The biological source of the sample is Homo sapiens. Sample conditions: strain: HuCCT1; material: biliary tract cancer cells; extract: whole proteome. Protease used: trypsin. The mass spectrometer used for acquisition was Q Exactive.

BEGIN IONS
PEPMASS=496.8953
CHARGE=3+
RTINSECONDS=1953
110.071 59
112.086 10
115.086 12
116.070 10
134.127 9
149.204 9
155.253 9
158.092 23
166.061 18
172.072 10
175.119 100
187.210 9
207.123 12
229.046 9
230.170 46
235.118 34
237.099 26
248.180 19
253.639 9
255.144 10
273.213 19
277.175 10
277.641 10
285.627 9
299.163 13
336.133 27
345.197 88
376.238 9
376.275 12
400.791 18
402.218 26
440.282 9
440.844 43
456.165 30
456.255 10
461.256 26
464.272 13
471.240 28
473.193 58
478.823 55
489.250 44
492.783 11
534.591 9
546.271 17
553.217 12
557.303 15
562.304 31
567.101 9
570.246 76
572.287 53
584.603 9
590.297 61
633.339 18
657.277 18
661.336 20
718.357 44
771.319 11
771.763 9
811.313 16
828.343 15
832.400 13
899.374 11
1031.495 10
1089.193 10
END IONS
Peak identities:
345.197: b1
570.246: y4
590.297: b4
110.071: Imm-H
473.193: y3
572.287: b4-H2O
230.170: tag ion
718.357: b6
489.250: b3
235.118: internal PH
562.304: a4
456.165: y3-NH3
471.240: b3-H2O
336.133: y2
237.099: y3²⁺
402.218: b2
461.256: a3
158.092: y1-H2O
661.336: b5
633.339: a5
657.277: y5
811.313: y7-NH3
828.343: y7
832.400: b7
207.123: internal PH-CO
553.217: y4-NH3
771.319: y6
899.374: y8
172.072: internal GN
285.627: y4²⁺
Sequence: [TMT6plex]-N[Deamidated]GSTAGNSPHC[Carbamidomethyl]R[Deamidated]
Reliability: 0.99
Calculated mass: 1487.6626 Da
Matched intensity: 63%
Bonds covered: 10 of 11
Order not shown by the fragments: C11-R12